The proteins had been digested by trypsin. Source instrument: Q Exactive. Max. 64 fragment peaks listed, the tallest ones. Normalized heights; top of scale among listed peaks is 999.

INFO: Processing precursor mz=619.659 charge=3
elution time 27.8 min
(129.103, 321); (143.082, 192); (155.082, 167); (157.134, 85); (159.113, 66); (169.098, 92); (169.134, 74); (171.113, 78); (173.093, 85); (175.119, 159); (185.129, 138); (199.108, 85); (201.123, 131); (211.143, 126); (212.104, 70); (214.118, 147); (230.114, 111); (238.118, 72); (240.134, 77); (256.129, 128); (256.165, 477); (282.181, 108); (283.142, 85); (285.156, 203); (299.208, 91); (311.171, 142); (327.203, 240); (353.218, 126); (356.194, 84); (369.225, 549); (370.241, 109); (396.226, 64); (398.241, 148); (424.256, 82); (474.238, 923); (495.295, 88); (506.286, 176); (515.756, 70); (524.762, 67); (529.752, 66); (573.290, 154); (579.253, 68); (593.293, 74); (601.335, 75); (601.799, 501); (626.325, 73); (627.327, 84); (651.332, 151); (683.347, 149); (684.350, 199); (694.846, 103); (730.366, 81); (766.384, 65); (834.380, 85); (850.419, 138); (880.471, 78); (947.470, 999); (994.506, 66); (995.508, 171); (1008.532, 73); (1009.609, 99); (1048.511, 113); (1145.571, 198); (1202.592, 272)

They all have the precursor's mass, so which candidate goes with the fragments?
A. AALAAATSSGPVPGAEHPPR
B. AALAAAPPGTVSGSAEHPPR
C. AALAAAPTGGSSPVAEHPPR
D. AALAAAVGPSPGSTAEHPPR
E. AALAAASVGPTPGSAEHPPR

E fits best.

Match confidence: confident
Assigned peaks:
ion	m/z
b2+	143.082
int GP	155.082
int AL-CO	157.134
int PT-CO	171.113
y1+	175.119
int AL	185.129
int PT	199.108
int AAS-H2O	212.104
int AAA	214.118
int AAS	230.114
int GPT-H2O	238.118
int GPT	256.129
b3+	256.165
a4+	299.208
b4+	327.203
y3+	369.225
b5+	398.241
y9++	474.238
y4+	506.286
y10-H2O++	515.756
y10++	524.762
y11++	573.290
int PGSAEH	579.253
y12++	601.799
y13++	651.332
y14++	694.846
y15++	730.366
y8+	850.419
y9+	947.470
y10+	1048.511
y11+	1145.571
y12+	1202.592